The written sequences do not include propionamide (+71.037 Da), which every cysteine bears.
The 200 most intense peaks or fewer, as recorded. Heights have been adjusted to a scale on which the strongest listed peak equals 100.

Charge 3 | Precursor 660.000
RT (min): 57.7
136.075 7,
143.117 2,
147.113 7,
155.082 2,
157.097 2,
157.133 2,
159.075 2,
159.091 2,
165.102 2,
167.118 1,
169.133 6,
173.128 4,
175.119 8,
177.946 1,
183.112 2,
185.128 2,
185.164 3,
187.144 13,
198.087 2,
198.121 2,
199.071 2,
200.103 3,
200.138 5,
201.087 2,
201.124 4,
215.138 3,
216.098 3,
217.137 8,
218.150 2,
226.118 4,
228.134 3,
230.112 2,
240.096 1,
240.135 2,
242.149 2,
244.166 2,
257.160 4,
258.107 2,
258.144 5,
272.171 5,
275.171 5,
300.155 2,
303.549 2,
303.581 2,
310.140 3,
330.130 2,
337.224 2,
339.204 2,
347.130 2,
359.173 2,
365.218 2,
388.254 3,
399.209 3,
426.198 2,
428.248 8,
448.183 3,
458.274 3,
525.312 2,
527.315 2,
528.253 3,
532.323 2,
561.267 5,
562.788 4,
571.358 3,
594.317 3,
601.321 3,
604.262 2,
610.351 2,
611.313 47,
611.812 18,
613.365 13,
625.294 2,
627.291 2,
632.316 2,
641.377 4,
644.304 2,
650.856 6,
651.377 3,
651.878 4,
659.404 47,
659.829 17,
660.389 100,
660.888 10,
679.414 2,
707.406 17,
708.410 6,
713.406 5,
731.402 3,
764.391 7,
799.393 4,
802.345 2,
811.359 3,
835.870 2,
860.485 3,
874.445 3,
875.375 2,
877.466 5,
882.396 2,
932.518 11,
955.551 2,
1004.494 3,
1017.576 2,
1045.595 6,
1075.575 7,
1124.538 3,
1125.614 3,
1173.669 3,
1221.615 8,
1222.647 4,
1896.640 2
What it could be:
1. LSQEEAVPPDLSALESHR: highly likely
Bonds covered: 7 of 17
Protein's organism: Bos taurus
Observed mass: 1976.978 Da
Order not shown by the fragments: L1-S2, Q3-V7, P9-L11, S12-L14, S16-H17
Interpreted peaks: 173.128 (a2) | 175.119 (y1) | 183.112 (b2-H2O) | 201.124 (b2) | 300.155 (int(EAV)) | 310.140 (int(PPD)) | 330.130 (int(EEA)) | 365.218 (int(AVPP)) | 399.209 (y3) | 528.253 (y4) | 562.788 (y10^2) | 611.313 (y11^2) | 611.812 (y11^2 isotope) | 799.393 (y7) | 1221.615 (y11)
Looks chimeric with: IMNTFSVVPSPK, charge 2, m/z 660.36; its peaks: 147.113 (y1) | 244.166 (y2) | 359.173 (b3) | 428.248 (y4) | 527.315 (y5) | 860.485 (y8) | 1075.575 (y10)

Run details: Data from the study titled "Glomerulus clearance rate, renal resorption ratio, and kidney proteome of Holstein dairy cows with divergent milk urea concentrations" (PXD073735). The sample material stems from Bos taurus. The sample: strain: German Holstein; material: kidney cortex and medulla; medium: total mixed ration, 15% crude protein. The digestion used trypsin. The data come from Q Exactive HF.